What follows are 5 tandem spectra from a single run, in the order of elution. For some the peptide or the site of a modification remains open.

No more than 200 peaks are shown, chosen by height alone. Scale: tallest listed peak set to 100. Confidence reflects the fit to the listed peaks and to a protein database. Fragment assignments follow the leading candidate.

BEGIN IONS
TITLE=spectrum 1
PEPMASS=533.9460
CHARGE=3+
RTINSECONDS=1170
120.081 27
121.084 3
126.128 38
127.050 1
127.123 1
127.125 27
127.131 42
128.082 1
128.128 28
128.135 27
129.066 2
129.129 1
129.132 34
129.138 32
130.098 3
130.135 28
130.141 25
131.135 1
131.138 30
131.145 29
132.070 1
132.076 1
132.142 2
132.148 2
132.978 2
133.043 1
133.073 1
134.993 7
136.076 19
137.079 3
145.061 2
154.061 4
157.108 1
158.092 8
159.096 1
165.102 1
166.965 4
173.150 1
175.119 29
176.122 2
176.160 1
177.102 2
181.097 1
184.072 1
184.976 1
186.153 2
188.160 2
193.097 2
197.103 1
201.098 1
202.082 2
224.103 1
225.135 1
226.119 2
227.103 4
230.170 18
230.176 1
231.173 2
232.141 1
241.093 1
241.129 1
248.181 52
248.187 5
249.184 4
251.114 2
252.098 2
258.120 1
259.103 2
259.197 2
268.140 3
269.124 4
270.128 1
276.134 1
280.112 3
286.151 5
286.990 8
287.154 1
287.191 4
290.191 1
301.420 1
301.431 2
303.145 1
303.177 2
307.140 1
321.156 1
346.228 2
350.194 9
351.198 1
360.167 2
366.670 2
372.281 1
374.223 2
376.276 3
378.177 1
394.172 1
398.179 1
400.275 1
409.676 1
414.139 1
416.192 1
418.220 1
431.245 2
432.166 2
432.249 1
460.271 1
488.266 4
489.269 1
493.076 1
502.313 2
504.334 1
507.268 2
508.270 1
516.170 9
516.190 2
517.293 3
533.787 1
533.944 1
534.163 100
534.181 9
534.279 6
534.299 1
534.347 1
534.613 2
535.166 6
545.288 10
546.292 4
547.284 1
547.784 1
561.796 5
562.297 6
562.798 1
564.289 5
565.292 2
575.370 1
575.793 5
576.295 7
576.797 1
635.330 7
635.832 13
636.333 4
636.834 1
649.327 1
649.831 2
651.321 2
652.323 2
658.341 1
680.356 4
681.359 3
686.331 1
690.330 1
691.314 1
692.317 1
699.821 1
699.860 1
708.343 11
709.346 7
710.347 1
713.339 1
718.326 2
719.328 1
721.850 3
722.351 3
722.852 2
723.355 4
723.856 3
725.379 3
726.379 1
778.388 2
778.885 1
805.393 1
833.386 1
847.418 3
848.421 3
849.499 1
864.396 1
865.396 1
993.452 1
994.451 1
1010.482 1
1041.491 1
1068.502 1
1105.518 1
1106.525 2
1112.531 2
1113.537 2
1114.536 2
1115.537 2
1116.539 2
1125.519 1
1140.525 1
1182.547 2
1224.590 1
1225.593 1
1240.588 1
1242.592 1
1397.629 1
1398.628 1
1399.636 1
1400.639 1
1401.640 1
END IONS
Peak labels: F immonium = 120.081, F immonium iso1 = 121.084, reporter ion = 126.128, reporter ion = 127.123, reporter ion = 127.125, reporter ion = 127.131, reporter ion = 128.128, reporter ion = 128.135, reporter ion = 129.129, reporter ion = 129.132, reporter ion = 129.138, reporter ion = 130.135, reporter ion = 130.141, reporter ion = 131.135, reporter ion = 131.138, reporter ion = 131.145, Y immonium = 136.076, Y immonium iso1 = 137.079, y1-H2O = 157.108, y1-NH3 = 158.092, y1-NH3 iso1 = 159.096, y1 = 175.119, y1 iso1 = 176.122, int. SGG-H2O = 184.072, int. SGG = 202.082, whole tag = 230.170, whole tag iso1 = 231.173, int. SGGG = 259.103, a1 = 259.197, y2-NH3 = 286.151, y2-NH3 iso1 = 287.154, b1 = 287.191, y2 = 303.177, a2 = 346.228, b2 = 374.223, b3 = 431.245, b3 iso1 = 432.249, a4 = 460.271, b4 = 488.266, b4 iso1 = 489.269, y4 = 507.268, y4 iso1 = 508.270, a5 = 517.293, precursor+++ = 533.944, b5 = 545.288, b5 iso1 = 546.292, b10++ = 547.284, b10++ iso1 = 547.784, y5 = 564.289, y5 iso1 = 565.292, b11++ = 575.793, b11++ iso1 = 576.295, b11++ iso2 = 576.797, b12++ = 649.327, b12++ iso1 = 649.831, y6 = 651.321, y7-NH3 = 691.314
Candidate sequences: {"[TMT6plex]-GSGGGYR[Dimethyl]GSGGFQR": "70%"}

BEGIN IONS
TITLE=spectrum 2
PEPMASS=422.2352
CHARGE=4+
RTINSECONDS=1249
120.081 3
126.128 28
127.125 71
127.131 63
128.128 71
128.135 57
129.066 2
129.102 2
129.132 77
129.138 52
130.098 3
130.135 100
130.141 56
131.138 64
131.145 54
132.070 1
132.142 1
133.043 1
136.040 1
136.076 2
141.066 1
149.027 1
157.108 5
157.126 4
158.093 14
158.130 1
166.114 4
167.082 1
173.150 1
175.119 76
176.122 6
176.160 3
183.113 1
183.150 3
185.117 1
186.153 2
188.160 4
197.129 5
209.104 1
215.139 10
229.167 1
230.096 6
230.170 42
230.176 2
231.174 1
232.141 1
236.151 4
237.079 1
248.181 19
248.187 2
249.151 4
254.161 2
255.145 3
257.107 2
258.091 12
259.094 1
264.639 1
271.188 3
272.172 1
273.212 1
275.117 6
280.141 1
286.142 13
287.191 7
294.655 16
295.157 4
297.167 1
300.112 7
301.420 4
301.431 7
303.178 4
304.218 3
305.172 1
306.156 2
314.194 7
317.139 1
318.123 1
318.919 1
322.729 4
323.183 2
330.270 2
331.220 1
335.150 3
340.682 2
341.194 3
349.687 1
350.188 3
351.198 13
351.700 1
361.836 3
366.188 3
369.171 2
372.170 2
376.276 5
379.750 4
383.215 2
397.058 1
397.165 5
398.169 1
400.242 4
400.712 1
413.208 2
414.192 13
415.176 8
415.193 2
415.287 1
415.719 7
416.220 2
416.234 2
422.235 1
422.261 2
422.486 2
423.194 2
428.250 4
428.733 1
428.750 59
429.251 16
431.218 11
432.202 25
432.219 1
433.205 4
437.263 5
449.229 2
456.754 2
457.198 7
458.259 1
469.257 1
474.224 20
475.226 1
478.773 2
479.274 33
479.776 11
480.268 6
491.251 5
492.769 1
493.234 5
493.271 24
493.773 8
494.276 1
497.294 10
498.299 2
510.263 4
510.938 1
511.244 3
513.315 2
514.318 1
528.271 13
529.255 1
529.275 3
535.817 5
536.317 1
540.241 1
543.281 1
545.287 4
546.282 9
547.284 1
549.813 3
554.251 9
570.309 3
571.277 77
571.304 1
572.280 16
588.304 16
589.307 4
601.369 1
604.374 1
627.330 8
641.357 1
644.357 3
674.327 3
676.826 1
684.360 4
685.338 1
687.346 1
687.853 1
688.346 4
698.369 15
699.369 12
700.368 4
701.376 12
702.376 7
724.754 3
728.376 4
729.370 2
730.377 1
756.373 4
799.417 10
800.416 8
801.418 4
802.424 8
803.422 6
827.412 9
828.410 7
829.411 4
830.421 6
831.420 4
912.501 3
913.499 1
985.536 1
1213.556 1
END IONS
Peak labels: reporter ion = 126.128, reporter ion = 127.125, reporter ion = 127.131, reporter ion = 128.128, reporter ion = 128.135, reporter ion = 129.132, reporter ion = 129.138, reporter ion = 130.135, reporter ion = 130.141, reporter ion = 131.138, reporter ion = 131.145, reporter ion iso1 = 132.142, C(cam) immonium = 133.043, y1-H2O = 157.108, y1-NH3 = 158.093, y2++ = 166.114, y1 = 175.119, y1 iso1 = 176.122, int. PC[Carbamidomethyl]-CO = 230.096, whole tag = 230.170, whole tag iso1 = 231.174, int. PC[Carbamidomethyl] = 258.091, int. PC[Carbamidomethyl] iso1 = 259.094, y4-NH3++ = 286.142, b1 = 287.191, y4++ = 294.655, y4++ iso1 = 295.157, y2-NH3 = 314.194, int. C[Carbamidomethyl]R = 317.139, b2++ = 322.729, y2 = 331.220, y5++ = 351.198, y5++ iso1 = 351.700, int. PC[Carbamidomethyl]R = 414.192, int. PC[Carbamidomethyl]R iso1 = 415.193, y6++ = 415.719, y6++ iso1 = 416.220, precursor++++ = 422.235, precursor++++ iso1 = 422.486, b4++ = 428.750, b4++ iso1 = 429.251, y3-NH3 = 474.224, y3-NH3 iso1 = 475.226, y3 = 491.251, b5++ = 493.271, b5++ iso1 = 493.773, b5++ iso2 = 494.276, b6++ = 549.813, int. K[TMT6plex]D[Dehydrated]D = 570.309, y4-NH3 = 571.277, y4-NH3 iso1 = 572.280, y4 = 588.304, y4 iso1 = 589.307, y5-NH3 = 684.360, b5 = 985.536
Candidate sequences: {"[TMT6plex]-GK[TMT6plex]D[Dehydrated]DEIPC[Carbamidomethyl]RR": "45%", "[TMT6plex]-GK[TMT6plex]DD[Dehydrated]EIPC[Carbamidomethyl]RR": "40%"}
The fragments leave the site open.
Protein: Disks large-associated protein 1 (Dlgap1, Q9D415); Protein positions: 338-347

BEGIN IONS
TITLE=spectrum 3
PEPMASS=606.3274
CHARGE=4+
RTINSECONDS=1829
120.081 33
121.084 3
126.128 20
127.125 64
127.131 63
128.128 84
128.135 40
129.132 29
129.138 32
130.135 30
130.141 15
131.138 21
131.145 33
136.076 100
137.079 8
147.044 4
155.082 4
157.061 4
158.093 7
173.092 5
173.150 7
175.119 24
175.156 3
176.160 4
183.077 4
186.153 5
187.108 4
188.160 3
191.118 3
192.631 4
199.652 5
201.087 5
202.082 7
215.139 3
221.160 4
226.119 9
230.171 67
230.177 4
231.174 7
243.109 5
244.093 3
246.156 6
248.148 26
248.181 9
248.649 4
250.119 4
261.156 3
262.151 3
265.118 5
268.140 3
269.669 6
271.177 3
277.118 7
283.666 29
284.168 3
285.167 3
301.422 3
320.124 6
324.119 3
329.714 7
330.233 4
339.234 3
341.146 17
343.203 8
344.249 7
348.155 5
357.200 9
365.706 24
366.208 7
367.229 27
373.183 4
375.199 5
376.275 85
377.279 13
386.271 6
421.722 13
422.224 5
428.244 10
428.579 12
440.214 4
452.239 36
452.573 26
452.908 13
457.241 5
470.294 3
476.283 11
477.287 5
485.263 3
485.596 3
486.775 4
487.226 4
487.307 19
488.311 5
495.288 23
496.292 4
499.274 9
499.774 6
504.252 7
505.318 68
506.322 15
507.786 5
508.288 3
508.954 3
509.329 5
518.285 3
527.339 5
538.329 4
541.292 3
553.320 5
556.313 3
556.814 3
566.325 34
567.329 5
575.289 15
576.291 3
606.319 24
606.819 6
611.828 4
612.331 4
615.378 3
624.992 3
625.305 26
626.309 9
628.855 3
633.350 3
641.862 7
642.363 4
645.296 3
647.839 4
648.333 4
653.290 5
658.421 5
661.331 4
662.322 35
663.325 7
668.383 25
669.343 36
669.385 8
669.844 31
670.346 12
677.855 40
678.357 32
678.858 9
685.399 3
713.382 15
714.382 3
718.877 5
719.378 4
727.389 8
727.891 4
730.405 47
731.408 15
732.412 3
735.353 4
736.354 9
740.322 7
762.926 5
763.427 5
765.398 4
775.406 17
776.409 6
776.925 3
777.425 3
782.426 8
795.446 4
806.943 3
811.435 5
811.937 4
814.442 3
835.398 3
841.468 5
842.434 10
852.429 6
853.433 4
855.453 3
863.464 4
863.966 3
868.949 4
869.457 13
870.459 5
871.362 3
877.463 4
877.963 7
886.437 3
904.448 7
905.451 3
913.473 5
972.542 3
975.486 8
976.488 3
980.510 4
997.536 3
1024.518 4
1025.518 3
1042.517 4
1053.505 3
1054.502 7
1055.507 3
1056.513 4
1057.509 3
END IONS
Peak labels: reporter ion = 126.128, reporter ion = 127.125, reporter ion = 127.131, reporter ion = 128.128, reporter ion = 128.135, reporter ion = 129.132, reporter ion = 129.138, reporter ion = 130.135, reporter ion = 130.141, reporter ion = 131.138, reporter ion = 131.145, Y immonium = 136.076, Y immonium iso1 = 137.079, int. VS = 187.108, int. SN = 202.082, int. PQ = 226.119, whole tag = 230.171, whole tag iso1 = 231.174, int. QD = 244.093, int. QR = 285.167, int. PQD = 341.146, b4++ = 365.706, b4++ iso1 = 366.208, y1 = 376.275, y1 iso1 = 377.279, b1 = 386.271, int. PQDV = 440.214, b9+++ = 452.239, b9+++ iso1 = 452.573, b9+++ iso2 = 452.908, b2-NH3 = 470.294, b10+++ = 485.263, b10+++ iso1 = 485.596, y2-H2O = 487.307, y2-H2O iso1 = 488.311, b6-NH3++ = 499.274, b6-NH3++ iso1 = 499.774, y2 = 505.318, y2 iso1 = 506.322, b6++ = 507.786, b6++ iso1 = 508.288, b11+++ = 518.285, b7++ = 556.313, b7++ iso1 = 556.814, b8-NH3++ = 611.828, b8-NH3++ iso1 = 612.331, b3 = 615.378, y3 = 668.383, b9-NH3++ = 669.343, y3 iso1 = 669.385, b9-NH3++ iso1 = 669.844, b9-NH3++ iso2 = 670.346, b9++ = 677.855, b9++ iso1 = 678.357, b9++ iso2 = 678.858, b4-NH3 = 713.382, b4-NH3 iso1 = 714.382, b10-NH3++ = 718.877, b10-NH3++ iso1 = 719.378, b10++ = 727.389, b10++ iso1 = 727.891, b4 = 730.405, b4 iso1 = 731.408, b4 iso2 = 732.412, y4-NH3 = 765.398, b11++ = 776.925, b11++ iso1 = 777.425, y4 = 782.426, b12-H2O++ = 811.435, b12-H2O++ iso1 = 811.937, y5-NH3 = 852.429, y5-NH3 iso1 = 853.433, b13-NH3++ = 868.949, y5 = 869.457, y5 iso1 = 870.459, b13++ = 877.463, b13++ iso1 = 877.963, b6-NH3 = 997.536
Candidate sequences: {"[TMT6plex]-RTQDQRPQDVVSNYEK[TMT6plex] isolated at M+1": "99%"}
Elemental formula: C97[13C]8H171N29[15N]2O34; Protein: Mitochondria-eating protein (Spata18, Q0P557); Protein positions: 203-218

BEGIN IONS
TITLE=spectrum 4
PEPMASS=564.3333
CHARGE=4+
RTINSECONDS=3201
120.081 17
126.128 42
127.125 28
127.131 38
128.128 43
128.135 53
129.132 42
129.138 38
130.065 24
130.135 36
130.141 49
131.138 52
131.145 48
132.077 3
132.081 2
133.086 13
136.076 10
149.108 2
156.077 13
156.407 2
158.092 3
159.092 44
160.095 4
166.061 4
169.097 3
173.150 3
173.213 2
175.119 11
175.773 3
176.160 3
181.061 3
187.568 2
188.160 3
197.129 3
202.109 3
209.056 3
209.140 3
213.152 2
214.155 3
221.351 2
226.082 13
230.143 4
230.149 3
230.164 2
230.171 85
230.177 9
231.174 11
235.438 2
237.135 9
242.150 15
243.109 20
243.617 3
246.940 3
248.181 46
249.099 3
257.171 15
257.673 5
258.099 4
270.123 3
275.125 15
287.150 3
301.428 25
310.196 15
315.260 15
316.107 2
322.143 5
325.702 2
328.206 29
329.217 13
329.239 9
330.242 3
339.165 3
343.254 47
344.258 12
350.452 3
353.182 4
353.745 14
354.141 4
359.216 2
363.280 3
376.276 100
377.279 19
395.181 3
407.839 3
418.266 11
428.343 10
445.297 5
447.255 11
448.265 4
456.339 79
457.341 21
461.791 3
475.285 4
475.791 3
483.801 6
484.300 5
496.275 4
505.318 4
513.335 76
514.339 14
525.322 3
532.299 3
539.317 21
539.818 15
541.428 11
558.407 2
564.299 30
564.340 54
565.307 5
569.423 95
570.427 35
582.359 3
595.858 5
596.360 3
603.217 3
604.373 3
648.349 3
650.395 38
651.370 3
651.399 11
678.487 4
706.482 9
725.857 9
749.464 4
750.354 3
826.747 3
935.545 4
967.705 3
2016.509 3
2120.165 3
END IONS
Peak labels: reporter ion = 126.128, reporter ion = 127.125, reporter ion = 127.131, reporter ion = 128.128, reporter ion = 128.135, reporter ion = 129.132, reporter ion = 129.138, reporter ion = 130.135, reporter ion = 130.141, reporter ion = 131.138, reporter ion = 131.145, W immonium = 159.092, W immonium iso1 = 160.095, int. VH-CO = 209.140, int. QL-CO = 214.155, whole tag = 230.171, whole tag iso1 = 231.174, int. VH = 237.135, int. QL = 242.150, int. NQ = 243.109, y2++ = 257.171, y2++ iso1 = 257.673, int. HH = 275.125, a1 = 315.260, y3++ = 325.702, b1 = 343.254, b1 iso1 = 344.258, b4++ = 353.745, y1 = 376.276, y1 iso1 = 377.279, b5++ = 418.266, a2 = 428.343, b2 = 456.339, b2 iso1 = 457.341, b6++ = 475.285, b6++ iso1 = 475.791, y2 = 513.335, y2 iso1 = 514.339, y6++ = 532.299, b7++ = 539.317, b7++ iso1 = 539.818, a3 = 541.428, b3 = 569.423, b3 iso1 = 570.427, b8++ = 595.858, b8++ iso1 = 596.360, y3 = 650.395, b9-NH3++ = 651.370, y3 iso1 = 651.399, a4 = 678.487, b4 = 706.482, y4 = 749.464, y5 = 935.545
Candidate sequences: {"[TMT6plex]-LLLHENQLQWVHHK[TMT6plex] isolated at M+1": "99%"}
Elemental formula: C99[13C]8H167N27[15N]2O24; Protein: Reticulon-4 receptor-like 1 (Rtn4rl1, Q8K0S5); Protein positions: 202-215

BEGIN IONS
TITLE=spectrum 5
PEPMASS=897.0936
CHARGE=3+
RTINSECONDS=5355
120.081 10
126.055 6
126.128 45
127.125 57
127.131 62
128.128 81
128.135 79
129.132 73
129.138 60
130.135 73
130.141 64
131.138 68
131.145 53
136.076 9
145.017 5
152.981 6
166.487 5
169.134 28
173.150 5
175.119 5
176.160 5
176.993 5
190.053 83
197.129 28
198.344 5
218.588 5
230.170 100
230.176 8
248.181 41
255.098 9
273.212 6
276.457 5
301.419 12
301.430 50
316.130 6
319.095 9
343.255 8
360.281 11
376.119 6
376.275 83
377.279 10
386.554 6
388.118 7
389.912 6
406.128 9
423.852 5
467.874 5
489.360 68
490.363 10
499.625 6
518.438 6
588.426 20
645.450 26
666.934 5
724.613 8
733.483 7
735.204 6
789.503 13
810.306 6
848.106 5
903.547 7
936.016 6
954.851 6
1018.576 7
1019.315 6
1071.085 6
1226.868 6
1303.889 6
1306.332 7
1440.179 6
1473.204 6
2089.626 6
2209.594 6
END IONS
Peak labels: reporter ion = 126.128, reporter ion = 127.125, reporter ion = 127.131, reporter ion = 128.128, reporter ion = 128.135, reporter ion = 129.132, reporter ion = 129.138, reporter ion = 130.135, reporter ion = 130.141, reporter ion = 131.138, reporter ion = 131.145, whole tag = 230.170, y1 = 376.275, y1 iso1 = 377.279, y3 = 588.426, y4 = 645.450, y6 = 789.503, y7 = 903.547, y8 = 1018.576
Candidate sequences: {"[TMT6plex]-M[Oxidation]C[Carbamidomethyl]DEDETTALVC[Carbamidomethyl]DNGSGLVK[TMT6plex] isolated at M+1": "70%", "[TMT6plex]-M[Oxidation]C[Carbamidomethyl]DDEETTALVC[Carbamidomethyl]DNGSGLVK[TMT6plex] isolated at M+1": "15%"}
Another sequence also explains some of the peaks.

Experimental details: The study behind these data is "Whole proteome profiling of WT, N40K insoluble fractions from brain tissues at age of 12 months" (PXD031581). Sample species: Mus musculus. Sample conditions: run type: fraction series; material: hippocampus; time: 12 months of age; extract: RIPA-insoluble fraction (8 M urea, 2% SDS); tmt mix: wild type and N40K transgenic; fraction: 33. Digestion protease: trypsin. The peptide ions were fragmented by HCD; the mass spectrometer was Q Exactive HF.